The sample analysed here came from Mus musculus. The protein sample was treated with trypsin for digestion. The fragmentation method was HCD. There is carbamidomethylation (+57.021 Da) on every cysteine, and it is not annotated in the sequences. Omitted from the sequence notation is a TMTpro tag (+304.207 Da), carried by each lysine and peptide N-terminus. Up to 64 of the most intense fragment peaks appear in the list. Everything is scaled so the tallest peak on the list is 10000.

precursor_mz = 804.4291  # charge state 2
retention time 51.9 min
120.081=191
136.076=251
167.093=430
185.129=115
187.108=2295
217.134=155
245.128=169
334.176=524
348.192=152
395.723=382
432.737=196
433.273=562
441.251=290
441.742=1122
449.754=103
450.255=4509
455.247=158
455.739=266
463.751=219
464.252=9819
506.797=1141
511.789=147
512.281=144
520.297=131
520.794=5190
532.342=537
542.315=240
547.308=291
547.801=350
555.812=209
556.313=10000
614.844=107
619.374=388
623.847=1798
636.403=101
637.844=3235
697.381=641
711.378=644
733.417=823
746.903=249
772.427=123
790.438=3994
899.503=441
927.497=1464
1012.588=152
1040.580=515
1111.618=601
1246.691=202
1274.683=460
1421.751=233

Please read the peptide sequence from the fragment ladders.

The precursor appears at m/z 804.4291 with charge 2+; its neutral mass is 1606.844 Da.

We read the b series from the N-terminus, starting from a proton (1.007):
b1 433.273: +432.266 = Q with the terminal +304.21
b2 532.342: +99.069 = V
b3 619.374: +87.032 = S
b4 733.417: +114.043 = N
b5 790.438: +57.021 = G
b6 927.497: +137.059 = H
b7 1040.580: +113.083 = L/I
b8 1111.618: +71.038 = A
b9 1274.683: +163.065 = Y
b10 1421.751: +147.068 = F
Remaining mass between the last b ion and MH+ - H2O: 168.09 = perhaps A + P (order unknown)

From these steps alone: QVSNGHLAYF<gap 168.09>. L is written for L/I.

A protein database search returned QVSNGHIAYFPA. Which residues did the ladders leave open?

The gap of 168.09 is PA, calculated 168.090.
Total: 1606.843 Da calculated, 1606.844 Da from the precursor.

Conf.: 99%
Peak labels: [(556.31, "b_8++"), (464.25, "b_6++"), (520.79, "b_7++"), (790.44, "b_5"), (637.84, "b_9++"), (187.11, "y_2"), (927.50, "b_6"), (733.42, "b_4"), (711.38, "b_10++"), (1111.62, "b_8"), (433.27, "b_1"), (532.34, "b_2"), (334.18, "y_3"), (1040.58, "b_7"), (1274.68, "b_9"), (899.50, "a_6"), (619.37, "b_3"), (547.80, "b_8-NH3++"), (547.31, "b_8-H2O++"), (455.74, "b_6-NH3++"), (136.08, "immonium Y"), (1421.75, "b_10"), (1246.69, "a_9"), (120.08, "immonium F"), (245.13, "internal FP"), (455.25, "b_6-H2O++"), (217.13, "internal FP-CO"), (1012.59, "a_7"), (348.19, "internal IAY"), (511.79, "b_7-H2O++"), (512.28, "b_7-NH3++"), (772.43, "b_5-H2O"), (185.13, "internal IA")]